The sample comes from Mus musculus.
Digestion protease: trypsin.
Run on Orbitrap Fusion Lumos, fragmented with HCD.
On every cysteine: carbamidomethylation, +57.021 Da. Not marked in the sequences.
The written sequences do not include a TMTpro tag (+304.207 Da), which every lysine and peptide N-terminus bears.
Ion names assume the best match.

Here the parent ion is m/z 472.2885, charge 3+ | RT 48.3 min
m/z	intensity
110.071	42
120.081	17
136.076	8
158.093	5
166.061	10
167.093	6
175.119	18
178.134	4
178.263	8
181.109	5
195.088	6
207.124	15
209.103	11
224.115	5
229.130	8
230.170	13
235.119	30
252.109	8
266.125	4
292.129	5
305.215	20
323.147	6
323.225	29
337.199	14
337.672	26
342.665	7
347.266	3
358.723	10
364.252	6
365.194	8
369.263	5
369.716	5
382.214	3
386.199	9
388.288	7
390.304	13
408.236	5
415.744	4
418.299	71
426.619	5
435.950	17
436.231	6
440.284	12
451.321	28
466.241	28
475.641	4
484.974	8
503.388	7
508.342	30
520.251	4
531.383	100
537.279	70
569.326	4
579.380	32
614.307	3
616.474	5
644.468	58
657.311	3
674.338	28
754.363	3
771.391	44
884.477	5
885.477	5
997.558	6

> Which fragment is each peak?
m/z 175.119: y1 +R
m/z 466.241: y4 +GYA
m/z 537.279: y5 +A
m/z 674.338: y6 +H
m/z 337.672: y6²⁺
m/z 771.391: y7 +P
m/z 386.199: y7²⁺
m/z 884.477: y8 +L
m/z 997.558: y9 +L
m/z 418.299: b1 +L
m/z 531.383: b2 +L
m/z 644.468: b3 +L
m/z 158.093: y1-NH3
m/z 229.130: y2-NH3
m/z 520.251: y5-NH3
m/z 657.311: y6-NH3
m/z 754.363: y7-NH3
m/z 390.304: a1
m/z 503.388: a2
m/z 616.474: a3
m/z 181.109: int(HA-CO)
m/z 207.124: int(PH-CO)
m/z 209.103: int(HA)
m/z 235.119: int(PH)
m/z 266.125: int(HAG)
m/z 292.129: int(AGY)
m/z 110.071: imm(H)
m/z 136.076: imm(Y)
m/z 305.215: cleaved tag
m/z 885.477: y8 13C

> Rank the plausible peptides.
LLLPHAGYAR
ID confidence: 99%

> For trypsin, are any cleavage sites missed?
It has none.

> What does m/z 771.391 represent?
At m/z 771.391 the ion is y7, which denotes the last 7 residues (PHAGYAR), charge 1+.

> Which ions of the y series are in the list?
y1, y4, y5, y6, y7, y8 and y9.